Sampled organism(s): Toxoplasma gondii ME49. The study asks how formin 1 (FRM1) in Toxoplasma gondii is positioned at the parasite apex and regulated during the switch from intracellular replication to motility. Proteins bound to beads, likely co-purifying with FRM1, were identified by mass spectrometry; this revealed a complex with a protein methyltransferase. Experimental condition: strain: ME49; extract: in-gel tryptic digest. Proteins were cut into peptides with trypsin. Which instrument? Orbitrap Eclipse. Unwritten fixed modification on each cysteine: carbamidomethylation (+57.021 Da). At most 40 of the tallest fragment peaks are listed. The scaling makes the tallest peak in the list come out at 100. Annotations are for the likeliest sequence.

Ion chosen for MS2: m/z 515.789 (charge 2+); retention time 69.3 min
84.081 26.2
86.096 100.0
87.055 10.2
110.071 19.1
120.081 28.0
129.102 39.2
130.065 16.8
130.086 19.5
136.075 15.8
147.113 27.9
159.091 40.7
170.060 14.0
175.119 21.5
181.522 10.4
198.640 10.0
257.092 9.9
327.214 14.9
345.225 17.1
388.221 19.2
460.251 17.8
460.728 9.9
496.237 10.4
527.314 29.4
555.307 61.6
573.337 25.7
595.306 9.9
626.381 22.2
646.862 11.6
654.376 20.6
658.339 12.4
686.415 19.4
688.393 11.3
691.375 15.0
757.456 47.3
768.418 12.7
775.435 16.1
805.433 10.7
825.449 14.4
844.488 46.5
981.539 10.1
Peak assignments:
  86.096 immonium L/I
  159.091 immonium W
  175.119 y1
  327.214 y3-H2O
  345.225 y3
  460.251 y4
  573.337 y5
  686.415 y6
  757.456 y7
  844.488 y8
Putative peptide: WSALIDAVR, confident
PTMs: none
Chemical formula: C47H75N13O13
Intensity explained: 39%
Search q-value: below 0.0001
Species: Toxoplasma gondii
Residues the ladder does not order: A7-V8